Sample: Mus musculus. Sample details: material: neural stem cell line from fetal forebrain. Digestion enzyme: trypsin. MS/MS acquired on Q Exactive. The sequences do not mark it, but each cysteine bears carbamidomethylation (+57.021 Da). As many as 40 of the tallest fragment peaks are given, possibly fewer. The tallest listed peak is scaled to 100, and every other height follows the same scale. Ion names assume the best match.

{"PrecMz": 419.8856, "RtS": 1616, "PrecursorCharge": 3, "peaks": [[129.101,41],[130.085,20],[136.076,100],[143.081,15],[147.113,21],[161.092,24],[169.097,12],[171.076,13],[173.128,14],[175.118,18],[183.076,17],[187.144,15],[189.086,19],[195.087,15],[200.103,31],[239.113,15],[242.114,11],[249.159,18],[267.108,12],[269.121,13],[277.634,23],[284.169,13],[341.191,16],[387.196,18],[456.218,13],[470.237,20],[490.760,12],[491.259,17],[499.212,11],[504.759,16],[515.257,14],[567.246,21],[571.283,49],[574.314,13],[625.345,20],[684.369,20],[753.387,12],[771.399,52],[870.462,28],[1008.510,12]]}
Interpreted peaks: 147.113 [y1 +K]; 284.169 [y2 +H]; 341.191 [y3 +G]; 470.237 [y4 +E]; 571.283 [y5 +T]; 684.369 [y6 +L]; 771.399 [y7 +S]; 870.462 [y8 +V]; 189.086 [b2 +TS]; 129.101 [y1-18]; 130.085 [y1-17]; 277.634 [y5-17^2+]; 753.387 [y7-18]; 490.760 [y9-18^2+]; 491.259 [y9-17^2+]; 171.076 [b2-18]; 242.114 [b3-18]; 161.092 [a2]; 195.087 [internal GH]; 200.103 [internal AQ]
ID: TSAQVSLTEGHK (almost certain)
Mods: none; Elemental formula: C52H88N16O20; Calculated monoisotopic mass: 1256.6361 Da; Explained intensity: 54%; Bonds covered: 9 of 11; Protein: von Willebrand factor A domain-containing protein 5A (Vwa5a, Q99KC8); Organism: Mus musculus; Observed mass: 1256.635 Da